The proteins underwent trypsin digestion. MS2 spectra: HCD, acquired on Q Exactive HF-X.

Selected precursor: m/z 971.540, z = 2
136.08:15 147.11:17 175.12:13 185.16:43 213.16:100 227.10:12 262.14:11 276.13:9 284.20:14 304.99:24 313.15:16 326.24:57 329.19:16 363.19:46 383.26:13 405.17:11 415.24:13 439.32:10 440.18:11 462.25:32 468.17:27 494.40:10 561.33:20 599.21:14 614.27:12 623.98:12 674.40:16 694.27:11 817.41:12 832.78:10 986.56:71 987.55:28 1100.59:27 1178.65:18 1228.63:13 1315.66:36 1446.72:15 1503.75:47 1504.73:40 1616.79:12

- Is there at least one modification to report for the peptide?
  No, there is none to report.

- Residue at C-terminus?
  Lysine (K).

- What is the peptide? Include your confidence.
  IVILGMSQNPSQIVVTDK (99%)

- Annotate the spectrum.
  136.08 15 none
147.11 17 y1
175.12 13 none
185.16 43 a2
213.16 100 b2
227.10 12 none
262.14 11 y2
276.13 9 none
284.20 14 int(ILG)
304.99 24 none
313.15 16 int(PSQ)
326.24 57 b3
329.19 16 none
363.19 46 y3
383.26 13 int(VILG)
405.17 11 none
415.24 13 int(ILGM)
439.32 10 b4
440.18 11 none
462.25 32 y4
468.17 27 none
494.40 10 none
561.33 20 y5
599.21 14 none
614.27 12 none
623.98 12 none
674.40 16 y6
694.27 11 none
817.41 12 none
832.78 10 none
986.56 71 y9
987.55 28 none
1100.59 27 y10
1178.65 18 none
1228.63 13 none
1315.66 36 y12
1446.72 15 y13
1503.75 47 y14
1504.73 40 none
1616.79 12 none